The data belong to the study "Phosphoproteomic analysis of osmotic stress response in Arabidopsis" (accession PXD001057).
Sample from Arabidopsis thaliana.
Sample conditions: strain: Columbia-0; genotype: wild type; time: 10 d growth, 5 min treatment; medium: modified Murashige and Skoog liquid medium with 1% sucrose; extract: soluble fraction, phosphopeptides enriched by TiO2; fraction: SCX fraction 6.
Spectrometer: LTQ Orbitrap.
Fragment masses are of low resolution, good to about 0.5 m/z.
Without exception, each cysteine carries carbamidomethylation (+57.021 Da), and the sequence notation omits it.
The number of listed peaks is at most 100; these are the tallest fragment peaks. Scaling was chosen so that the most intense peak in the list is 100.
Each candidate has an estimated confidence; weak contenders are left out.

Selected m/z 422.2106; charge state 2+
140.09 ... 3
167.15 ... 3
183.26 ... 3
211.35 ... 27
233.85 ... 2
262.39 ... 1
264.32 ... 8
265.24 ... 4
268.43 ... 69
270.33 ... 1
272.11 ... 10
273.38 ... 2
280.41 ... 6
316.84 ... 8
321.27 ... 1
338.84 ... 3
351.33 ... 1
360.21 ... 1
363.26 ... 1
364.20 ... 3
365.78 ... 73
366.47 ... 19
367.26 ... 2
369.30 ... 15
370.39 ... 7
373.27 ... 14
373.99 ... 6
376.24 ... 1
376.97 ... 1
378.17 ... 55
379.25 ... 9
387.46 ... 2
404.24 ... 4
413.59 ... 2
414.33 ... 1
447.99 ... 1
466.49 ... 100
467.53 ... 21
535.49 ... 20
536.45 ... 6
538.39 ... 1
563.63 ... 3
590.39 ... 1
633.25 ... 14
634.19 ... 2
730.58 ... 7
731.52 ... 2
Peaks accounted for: 272.11 [y2], 369.30 [y3], 466.49 [y4], 633.25 [y5], 730.58 [y6], 365.78 [y6^2], 211.35 [b2], 378.17 [b3], 535.49 [y5-H3PO4], 268.43 [y5-H3PO4^2], 316.84 [y6-H3PO4^2], 280.41 [b3-H3PO4], 183.26 [a2], 373.27 [p-H3PO4^2], 379.25 [b3 isotope], 467.53 [y4 isotope], 536.45 [y5-H3PO4 isotope], 634.19 [y5 isotope], 731.52 [y6 isotope]
Possible sequences:
- LPS[Phospho]PPPR [99%]
Precursor mass error: +1.8 ppm
Matched intensity: 84%
Backbone bonds with an ion: 5 of 6